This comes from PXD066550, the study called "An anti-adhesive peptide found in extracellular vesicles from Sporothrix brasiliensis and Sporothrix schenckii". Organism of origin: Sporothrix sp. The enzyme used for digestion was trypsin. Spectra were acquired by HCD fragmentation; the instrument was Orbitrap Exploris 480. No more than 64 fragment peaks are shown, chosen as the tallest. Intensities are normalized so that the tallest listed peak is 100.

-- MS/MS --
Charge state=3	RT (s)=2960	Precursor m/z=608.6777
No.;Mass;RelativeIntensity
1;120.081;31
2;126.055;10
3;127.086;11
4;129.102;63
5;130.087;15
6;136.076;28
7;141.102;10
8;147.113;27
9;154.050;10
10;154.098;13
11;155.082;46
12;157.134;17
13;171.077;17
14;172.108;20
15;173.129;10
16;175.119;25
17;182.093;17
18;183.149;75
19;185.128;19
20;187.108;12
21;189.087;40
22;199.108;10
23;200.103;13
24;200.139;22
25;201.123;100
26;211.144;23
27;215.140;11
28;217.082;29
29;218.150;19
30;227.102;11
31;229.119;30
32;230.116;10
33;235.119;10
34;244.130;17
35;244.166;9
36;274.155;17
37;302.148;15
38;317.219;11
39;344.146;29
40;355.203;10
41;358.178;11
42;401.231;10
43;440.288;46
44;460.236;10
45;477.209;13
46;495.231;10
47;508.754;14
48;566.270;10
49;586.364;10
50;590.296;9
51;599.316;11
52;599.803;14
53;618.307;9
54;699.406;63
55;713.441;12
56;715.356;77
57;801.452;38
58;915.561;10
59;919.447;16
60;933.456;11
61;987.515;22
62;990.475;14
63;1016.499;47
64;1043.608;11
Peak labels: 147.113 = y1; 218.150 = y2; 317.219 = y3; 915.561 = y9; 1043.608 = y10; 586.364 = y11^2+; 699.406 = y13^2+; 217.082 = b2; 129.102 = y1-H2O; 130.087 = y1-NH3; 200.139 = y2-H2O; 201.123 = y2-NH3; 189.087 = a2
Peptide call: SEPIPEKQEGVTVIVAK - 99%
Mods: none; Calculated monoisotopic mass: 1823.0040 Da; Precursor error: +4.0 ppm; Bond coverage: 8 of 16; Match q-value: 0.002; Neutral mass: 1823.011 Da